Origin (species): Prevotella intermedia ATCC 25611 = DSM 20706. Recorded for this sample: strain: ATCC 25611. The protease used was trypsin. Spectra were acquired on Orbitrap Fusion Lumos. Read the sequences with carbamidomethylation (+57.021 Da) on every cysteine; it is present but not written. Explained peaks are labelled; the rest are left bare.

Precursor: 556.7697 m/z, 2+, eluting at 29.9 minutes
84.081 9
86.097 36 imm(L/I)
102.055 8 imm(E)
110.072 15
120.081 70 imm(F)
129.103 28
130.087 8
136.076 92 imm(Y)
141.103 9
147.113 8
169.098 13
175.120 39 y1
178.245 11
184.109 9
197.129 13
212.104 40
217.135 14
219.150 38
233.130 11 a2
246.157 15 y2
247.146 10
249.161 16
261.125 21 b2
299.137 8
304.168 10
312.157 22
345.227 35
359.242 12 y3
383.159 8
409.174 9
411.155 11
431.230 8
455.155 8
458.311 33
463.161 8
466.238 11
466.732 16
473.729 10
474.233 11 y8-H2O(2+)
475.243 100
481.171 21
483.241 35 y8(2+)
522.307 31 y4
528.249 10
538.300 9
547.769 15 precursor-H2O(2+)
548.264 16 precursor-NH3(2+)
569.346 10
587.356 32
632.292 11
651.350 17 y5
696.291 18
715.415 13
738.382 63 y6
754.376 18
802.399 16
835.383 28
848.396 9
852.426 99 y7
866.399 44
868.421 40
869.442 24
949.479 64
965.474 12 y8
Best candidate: FP(ox)NSEYIAR (fair, 70%)